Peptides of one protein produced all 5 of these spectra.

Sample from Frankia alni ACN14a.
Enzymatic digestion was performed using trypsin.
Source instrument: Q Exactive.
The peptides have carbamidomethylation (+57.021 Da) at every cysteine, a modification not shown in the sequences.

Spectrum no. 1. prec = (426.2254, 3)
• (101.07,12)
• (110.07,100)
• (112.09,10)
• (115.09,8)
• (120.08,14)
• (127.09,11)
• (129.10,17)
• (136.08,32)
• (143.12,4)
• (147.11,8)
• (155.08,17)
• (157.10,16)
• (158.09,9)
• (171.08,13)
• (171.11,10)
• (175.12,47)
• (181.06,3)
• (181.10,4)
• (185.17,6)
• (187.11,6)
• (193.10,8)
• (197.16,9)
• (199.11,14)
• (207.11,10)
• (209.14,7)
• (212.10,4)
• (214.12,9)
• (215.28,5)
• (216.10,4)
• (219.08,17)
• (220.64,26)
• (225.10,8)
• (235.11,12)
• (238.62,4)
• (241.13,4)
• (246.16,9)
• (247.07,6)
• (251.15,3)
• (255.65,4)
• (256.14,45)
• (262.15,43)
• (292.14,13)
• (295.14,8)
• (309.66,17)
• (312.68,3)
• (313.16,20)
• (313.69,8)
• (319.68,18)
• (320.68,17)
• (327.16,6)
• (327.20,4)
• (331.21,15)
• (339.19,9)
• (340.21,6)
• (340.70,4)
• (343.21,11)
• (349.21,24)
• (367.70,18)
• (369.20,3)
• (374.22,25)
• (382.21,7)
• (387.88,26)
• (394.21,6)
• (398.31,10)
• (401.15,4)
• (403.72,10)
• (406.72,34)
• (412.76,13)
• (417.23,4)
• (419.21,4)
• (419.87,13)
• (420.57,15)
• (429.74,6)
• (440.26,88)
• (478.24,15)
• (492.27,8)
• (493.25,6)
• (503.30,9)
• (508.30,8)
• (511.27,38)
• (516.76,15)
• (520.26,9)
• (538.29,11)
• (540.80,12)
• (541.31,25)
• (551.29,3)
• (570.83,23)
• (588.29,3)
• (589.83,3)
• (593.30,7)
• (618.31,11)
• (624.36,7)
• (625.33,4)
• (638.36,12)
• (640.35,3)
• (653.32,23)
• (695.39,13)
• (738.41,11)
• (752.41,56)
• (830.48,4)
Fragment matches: 175.12 y1 +R; 246.16 y2 +A; 374.22 y3 +Q; 511.27 y4 +H; 256.14 y4++; 624.36 y5 +I; 312.68 y5++; 429.74 y7++ +PH; 387.88 y9+++ +FR; 419.21 b3 +DFR; 653.32 b5 +PH; 327.16 b5++; 158.09 y1-NH3; 235.11 a2; 625.33 a5; 538.29 int. FRPH; 101.07 immonium Q; 110.07 immonium H; 112.09 immonium R-NH3; 120.08 immonium F
Best candidate: DFRPHIHQAR
Reliability: 99%

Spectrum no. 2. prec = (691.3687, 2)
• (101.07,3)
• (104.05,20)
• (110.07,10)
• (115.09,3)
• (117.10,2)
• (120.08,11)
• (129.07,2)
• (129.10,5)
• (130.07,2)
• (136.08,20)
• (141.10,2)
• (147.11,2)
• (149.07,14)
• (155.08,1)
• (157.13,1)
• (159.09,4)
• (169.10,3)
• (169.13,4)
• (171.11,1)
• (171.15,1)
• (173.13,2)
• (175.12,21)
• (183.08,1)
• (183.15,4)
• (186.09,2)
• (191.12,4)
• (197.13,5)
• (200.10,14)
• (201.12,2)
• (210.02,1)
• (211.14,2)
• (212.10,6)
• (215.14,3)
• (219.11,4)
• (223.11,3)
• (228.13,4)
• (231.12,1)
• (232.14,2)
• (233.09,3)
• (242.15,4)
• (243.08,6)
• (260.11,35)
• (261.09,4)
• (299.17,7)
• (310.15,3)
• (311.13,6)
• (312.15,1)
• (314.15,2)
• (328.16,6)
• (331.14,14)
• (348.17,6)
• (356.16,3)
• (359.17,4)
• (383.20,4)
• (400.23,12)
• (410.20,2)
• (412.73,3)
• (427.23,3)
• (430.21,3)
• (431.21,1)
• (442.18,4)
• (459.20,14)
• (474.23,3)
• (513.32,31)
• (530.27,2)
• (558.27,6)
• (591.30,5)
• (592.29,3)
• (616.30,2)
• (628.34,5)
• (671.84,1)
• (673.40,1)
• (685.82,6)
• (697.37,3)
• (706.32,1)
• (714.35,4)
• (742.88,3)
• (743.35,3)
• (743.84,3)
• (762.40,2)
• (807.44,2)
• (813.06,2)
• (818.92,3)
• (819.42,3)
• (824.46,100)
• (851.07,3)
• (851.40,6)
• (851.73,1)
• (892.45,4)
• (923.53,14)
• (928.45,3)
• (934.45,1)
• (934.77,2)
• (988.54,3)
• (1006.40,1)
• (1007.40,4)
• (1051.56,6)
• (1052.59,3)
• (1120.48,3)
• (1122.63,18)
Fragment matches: 175.12 y1 +R; 232.14 y2 +G; 400.23 y4 +PA; 513.32 y5 +L; 628.34 y6 +D; 824.46 y8 +PV; 412.73 y8++; 923.53 y9 +V; 1122.63 y11 +AQ; 260.11 b2 +MQ; 331.14 b3 +A; 459.20 b4 +Q; 558.27 b5 +V; 383.20 y4-NH3; 807.44 y8-NH3; 243.08 b2-NH3; 442.18 b4-NH3; 851.40 b8-H2O; 431.21 a4; 530.27 a5; 129.07 int. AG; 141.10 int. PA-CO; 169.10 int. PA; 169.13 int. VP-CO; 183.15 int. LP-CO; 197.13 int. VP; 200.10 int. QA; 211.14 int. LP; 228.13 int. QV; 299.17 int. AQV; 312.15 int. PVD; 328.16 int. QAQ; 427.23 int. QAQV; 101.07 immonium Q; 104.05 immonium M
Best candidate: MQAQVPVDLPAGR
Reliability: 99%

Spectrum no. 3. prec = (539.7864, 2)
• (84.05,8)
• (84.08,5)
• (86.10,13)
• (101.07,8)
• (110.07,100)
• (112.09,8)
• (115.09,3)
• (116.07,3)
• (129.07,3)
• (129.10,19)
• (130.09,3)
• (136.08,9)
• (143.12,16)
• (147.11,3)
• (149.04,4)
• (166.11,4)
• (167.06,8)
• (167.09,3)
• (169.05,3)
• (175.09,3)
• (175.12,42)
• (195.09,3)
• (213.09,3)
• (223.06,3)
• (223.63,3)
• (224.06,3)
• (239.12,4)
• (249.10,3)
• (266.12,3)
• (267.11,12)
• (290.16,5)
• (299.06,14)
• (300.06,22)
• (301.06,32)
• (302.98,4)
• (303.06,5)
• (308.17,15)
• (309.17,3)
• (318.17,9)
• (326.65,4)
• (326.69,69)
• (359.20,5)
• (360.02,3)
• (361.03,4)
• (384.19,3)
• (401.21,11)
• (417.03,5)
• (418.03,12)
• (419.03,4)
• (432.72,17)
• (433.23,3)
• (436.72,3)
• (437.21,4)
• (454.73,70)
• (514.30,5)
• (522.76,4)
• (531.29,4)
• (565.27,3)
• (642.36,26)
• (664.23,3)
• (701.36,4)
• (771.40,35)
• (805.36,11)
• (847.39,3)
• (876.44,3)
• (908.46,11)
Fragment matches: 175.12 y1 +R; 401.21 y3 +PE; 514.30 y4 +L; 642.36 y5 +Q; 771.40 y6 +E; 908.46 y7 +H; 454.73 y7++; 308.17 b3 +AVH; 437.21 b4 +E; 565.27 b5 +Q; 384.19 y3-NH3; 290.16 b3-H2O; 143.12 a2; 239.12 int. HE-CO; 249.10 int. HE-H2O; 267.11 int. HE; 84.05 immonium E-H2O; 86.10 immonium L/I; 101.07 immonium Q; 110.07 immonium H; 112.09 immonium R-NH3
Best candidate: AVHEQLPER
Reliability: 99%

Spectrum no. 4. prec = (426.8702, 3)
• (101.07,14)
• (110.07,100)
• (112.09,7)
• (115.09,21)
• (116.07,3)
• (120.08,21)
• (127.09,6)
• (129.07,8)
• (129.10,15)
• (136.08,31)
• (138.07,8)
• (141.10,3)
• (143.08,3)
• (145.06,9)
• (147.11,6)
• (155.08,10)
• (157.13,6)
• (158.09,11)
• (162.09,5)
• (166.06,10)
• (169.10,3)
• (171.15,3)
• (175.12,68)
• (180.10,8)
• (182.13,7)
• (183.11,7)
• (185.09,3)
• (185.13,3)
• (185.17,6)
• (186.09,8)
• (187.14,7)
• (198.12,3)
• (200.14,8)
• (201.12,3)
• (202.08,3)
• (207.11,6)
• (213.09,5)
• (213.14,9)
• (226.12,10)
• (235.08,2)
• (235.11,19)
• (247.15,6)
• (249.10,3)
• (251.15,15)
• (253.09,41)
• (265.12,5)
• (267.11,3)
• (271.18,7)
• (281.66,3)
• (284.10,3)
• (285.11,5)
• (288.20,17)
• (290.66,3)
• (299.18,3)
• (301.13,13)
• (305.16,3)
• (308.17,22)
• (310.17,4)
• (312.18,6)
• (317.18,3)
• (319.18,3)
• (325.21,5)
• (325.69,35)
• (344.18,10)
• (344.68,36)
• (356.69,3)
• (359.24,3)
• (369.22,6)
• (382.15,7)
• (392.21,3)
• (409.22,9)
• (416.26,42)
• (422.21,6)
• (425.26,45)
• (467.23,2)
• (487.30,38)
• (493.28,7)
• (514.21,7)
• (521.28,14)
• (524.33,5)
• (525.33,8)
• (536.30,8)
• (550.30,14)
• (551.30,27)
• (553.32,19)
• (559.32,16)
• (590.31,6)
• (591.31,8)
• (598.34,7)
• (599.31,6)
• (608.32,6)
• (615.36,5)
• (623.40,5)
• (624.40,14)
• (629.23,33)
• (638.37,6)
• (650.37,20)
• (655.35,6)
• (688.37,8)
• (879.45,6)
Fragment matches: 175.12 y1 +R; 288.20 y2 +L; 425.26 y3 +H; 213.14 y3++; 553.32 y4 +Q; 650.37 y5 +P; 325.69 y5++; 879.45 y8 +GGD; 253.09 b2 +HD; 514.21 b5 +FGG; 629.23 b6 +D; 158.09 y1-NH3; 271.18 y2-NH3; 536.30 y4-NH3; 317.18 y5-NH3++; 235.08 b2-H2O; 382.15 b3-H2O; 101.07 immonium Q; 110.07 immonium H; 112.09 immonium R-NH3; 120.08 immonium F
Best candidate: HDFGGDPQHLR
Reliability: 99%
Likely interfering peptide: LHGGGVSGQAGALR (3+, m/z 427.23): 251.15 b2; 308.17 b3; 416.26 y4; 422.21 b5; 487.30 y5; 521.28 b6; 615.36 y6

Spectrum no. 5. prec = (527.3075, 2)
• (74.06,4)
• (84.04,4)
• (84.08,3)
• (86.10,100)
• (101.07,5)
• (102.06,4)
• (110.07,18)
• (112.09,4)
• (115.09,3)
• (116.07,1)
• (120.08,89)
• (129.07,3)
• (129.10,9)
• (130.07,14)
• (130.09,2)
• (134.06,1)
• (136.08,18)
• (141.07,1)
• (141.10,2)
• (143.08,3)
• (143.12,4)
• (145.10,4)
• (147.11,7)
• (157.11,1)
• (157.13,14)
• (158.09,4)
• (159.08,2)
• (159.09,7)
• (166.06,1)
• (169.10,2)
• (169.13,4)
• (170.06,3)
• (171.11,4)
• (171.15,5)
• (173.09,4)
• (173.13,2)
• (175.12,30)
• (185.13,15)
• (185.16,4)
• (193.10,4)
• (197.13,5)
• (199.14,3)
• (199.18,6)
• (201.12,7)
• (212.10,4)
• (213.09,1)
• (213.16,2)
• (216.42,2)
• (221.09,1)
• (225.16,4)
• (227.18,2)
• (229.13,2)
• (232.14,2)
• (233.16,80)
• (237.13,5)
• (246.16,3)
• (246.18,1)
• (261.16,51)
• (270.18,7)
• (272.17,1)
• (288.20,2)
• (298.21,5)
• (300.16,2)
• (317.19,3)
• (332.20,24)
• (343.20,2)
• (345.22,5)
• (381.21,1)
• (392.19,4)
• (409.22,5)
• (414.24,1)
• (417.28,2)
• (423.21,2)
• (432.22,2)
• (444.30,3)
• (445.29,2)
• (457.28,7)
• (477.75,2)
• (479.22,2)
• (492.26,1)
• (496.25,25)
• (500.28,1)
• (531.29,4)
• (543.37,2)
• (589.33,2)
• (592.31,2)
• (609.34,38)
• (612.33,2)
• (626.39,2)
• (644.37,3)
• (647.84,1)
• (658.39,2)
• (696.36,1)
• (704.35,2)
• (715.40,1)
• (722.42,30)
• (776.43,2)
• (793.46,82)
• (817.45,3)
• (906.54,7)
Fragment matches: 175.12 y1 +R; 246.16 y2 +A; 409.22 y3 +Y; 496.25 y4 +S; 609.34 y5 +L; 722.42 y6 +L; 793.46 y7 +A; 906.54 y8 +L; 261.16 b2 +FL; 332.20 b3 +A; 445.29 b4 +L; 157.11 y1-H2O; 158.09 y1-NH3; 392.19 y3-NH3; 479.22 y4-NH3; 592.31 y5-NH3; 776.43 y7-NH3; 233.16 a2; 417.28 a4; 157.13 int. LA-CO; 173.13 int. LS-CO; 185.13 int. LA; 199.18 int. LL-CO; 201.12 int. LS; 227.18 int. LL; 298.21 int. LAL; 86.10 immonium L/I; 112.09 immonium R-NH3; 120.08 immonium F; 136.08 immonium Y
Best candidate: FLALLSYAR
Reliability: 99%

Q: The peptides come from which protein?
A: Helicase (FRAAL6330, Q0RC74).